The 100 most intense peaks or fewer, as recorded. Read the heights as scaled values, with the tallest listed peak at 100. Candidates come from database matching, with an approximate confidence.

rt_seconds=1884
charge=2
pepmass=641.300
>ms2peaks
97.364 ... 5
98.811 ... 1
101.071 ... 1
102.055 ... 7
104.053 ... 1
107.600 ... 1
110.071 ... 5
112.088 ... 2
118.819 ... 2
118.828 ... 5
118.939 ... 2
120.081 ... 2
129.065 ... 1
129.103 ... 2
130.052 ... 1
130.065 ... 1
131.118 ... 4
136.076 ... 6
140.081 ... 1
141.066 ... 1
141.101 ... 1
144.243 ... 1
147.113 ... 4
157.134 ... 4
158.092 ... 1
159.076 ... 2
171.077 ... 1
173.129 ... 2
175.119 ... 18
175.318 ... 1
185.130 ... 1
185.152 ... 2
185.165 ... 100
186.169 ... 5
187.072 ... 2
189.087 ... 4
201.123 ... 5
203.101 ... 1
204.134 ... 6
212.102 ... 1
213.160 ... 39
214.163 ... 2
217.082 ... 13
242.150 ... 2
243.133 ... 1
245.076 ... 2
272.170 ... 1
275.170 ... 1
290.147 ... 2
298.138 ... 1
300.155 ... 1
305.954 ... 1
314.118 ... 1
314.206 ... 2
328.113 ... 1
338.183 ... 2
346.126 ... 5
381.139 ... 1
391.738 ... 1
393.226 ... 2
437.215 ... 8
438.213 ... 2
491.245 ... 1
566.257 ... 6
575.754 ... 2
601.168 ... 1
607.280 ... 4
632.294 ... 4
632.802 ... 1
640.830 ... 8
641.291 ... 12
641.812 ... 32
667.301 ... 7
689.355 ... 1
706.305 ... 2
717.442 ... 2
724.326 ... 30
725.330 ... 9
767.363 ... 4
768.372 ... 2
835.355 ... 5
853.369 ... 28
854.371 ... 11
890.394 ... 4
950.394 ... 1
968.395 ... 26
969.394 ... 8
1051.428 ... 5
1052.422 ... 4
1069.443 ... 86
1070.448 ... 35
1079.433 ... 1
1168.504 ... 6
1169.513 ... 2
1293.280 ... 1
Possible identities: {"LVTDEGTEFDR": "high, 99%"}
PTMs: none
Intensity explained: 75%
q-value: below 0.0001
Source protein: 2-deoxycytidine 5-triphosphate deaminase (Pden_1865, A1B368)
Residues: 123-133
Peaks accounted for: 102.06 immonium E, 112.09 immonium R-NH3, 120.08 immonium F, 141.07 int(GT-H2O), 158.09 y1-NH3, 159.08 int(GT), 173.13 int(VT-CO), 175.12 y1, 185.17 a2, 186.17 a2 iso1, 187.07 int(EG), 189.09 int(TD-CO), 201.12 int(VT), 213.16 b2, 214.16 b2 iso1, 217.08 int(TD), 245.08 int(DE), 290.15 y2, 314.21 b3, 328.11 int(TDE-H2O), 346.13 int(TDE), 437.22 y3, 566.26 y4, 575.75 y10-H2O++, 632.29 prec-H2O++, 667.30 y5, 724.33 y6, 725.33 y6 iso1, 835.36 y7-H2O, 853.37 y7, 854.37 y7 iso1, 968.40 y8, 969.39 y8 iso1, 1051.43 y9-H2O, 1069.44 y9, 1070.45 y9 iso1, 1168.50 y10, 1169.51 y10 iso1

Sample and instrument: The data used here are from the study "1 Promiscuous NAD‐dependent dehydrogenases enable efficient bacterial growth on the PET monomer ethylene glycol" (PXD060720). Biological source: Paracoccus denitrificans SD1. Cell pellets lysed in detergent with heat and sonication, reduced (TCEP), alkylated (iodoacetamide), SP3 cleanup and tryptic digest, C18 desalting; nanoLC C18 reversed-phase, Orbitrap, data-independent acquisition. The sample: material: cells. Proteins were digested with trypsin. Spectra were recorded on Orbitrap Exploris 480 using HCD fragmentation.